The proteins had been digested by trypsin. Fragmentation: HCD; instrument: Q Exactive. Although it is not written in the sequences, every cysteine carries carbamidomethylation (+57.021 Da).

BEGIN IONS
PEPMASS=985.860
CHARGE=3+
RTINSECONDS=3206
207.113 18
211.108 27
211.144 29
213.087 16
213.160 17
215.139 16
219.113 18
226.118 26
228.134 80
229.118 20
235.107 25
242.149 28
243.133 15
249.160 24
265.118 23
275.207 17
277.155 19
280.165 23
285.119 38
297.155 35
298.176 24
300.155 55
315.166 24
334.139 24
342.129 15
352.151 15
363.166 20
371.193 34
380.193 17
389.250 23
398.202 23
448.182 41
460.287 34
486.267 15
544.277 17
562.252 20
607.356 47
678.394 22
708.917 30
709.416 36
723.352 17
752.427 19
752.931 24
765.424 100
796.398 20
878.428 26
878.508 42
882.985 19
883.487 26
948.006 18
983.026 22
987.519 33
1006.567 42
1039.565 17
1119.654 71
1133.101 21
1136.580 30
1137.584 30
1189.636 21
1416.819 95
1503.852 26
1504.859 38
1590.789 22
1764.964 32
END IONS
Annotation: 275.207 [y2+]; 389.250 [y3+]; 460.287 [y4+]; 607.356 [y5+]; 678.394 [y6+]; 765.424 [y7+]; 878.508 [y8+]; 1006.567 [y9+]; 1119.654 [y10+]; 1416.819 [y13+]; 708.917 [y13++]; 1503.852 [y14+]; 752.427 [y14++]; 1764.964 [y17+]; 882.985 [y17++]; 983.026 [y19++]; 1039.565 [y20++]; 228.134 [b2+]; 315.166 [b3+]; 878.428 [b8+]; 211.108 [b2-NH3+]; 297.155 [b3-H2O+]; 398.202 [b4-H2O+]; 562.252 [b5-NH3+]; 207.113 [int FS-CO]; 219.113 [int AF]; 229.118 [int LD]; 235.107 [int FS]; 242.149 [int LQ]; 249.160 [int YL-CO]; 265.118 [int TY]; 277.155 [int YL]; 280.165 [int PSI-H2O]; 298.176 [int PSI]; 300.155 [int LDA]; 334.139 [int STY-H2O]; 352.151 [int STY]; 371.193 [int DALA]; 709.416 [y13++ iso1]; 752.931 [y14++ iso1]; 883.487 [y17++ iso1]; 1504.859 [y14+ iso1]
Rank 1: INSTYLDALAEGGFSPSILQISAFANKK, probability 0.99
Mods: none
Monoisotopic mass: 2954.5389 Da
Matched intensity: 74%
Backbone bonds with an ion: 16 of 27
Measured neutral mass: 2954.558 Da
Residues whose order the peaks leave open: I1-N2, T4-A8, A10-E11, G12-F14, P16-I18